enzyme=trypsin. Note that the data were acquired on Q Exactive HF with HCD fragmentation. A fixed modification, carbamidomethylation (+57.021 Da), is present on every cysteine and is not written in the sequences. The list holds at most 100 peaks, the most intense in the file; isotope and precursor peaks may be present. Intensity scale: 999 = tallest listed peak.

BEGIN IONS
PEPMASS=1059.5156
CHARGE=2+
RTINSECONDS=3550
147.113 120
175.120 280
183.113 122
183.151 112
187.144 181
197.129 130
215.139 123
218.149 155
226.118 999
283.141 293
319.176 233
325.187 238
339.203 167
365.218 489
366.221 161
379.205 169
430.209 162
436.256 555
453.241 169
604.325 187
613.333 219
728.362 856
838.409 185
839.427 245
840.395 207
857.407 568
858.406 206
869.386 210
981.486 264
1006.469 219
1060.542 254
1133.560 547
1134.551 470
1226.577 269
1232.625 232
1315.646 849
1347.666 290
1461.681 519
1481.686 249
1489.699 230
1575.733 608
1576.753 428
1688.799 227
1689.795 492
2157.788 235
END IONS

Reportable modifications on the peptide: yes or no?
No, nothing to report.

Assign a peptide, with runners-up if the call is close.
FGPQLNNDVYLEYEAFAK 99%

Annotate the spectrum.
mz,ion
147.113,y1
218.149,y2
365.218,y3
436.256,y4
728.362,y6
857.407,y7
1133.560,y9
1232.625,y10
1347.666,y11
1461.681,y12
1575.733,y13
1688.799,y14
430.209,b4
869.386,b8-NH3
226.118,internal-PQ
283.141,internal-GPQ
339.203,internal-PQL
366.221,y3 M+1
858.406,y7 M+1

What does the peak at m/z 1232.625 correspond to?
That's y10 at m/z 1232.625, in other words the last 10 residues (VYLEYEAFAK), charge 1+.

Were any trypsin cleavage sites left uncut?
The peptide contains none.

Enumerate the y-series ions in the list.
y1, y2, y3, y4, y6, y7, y9, y10, y11, y12, y13 and y14.

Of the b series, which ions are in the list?
b4.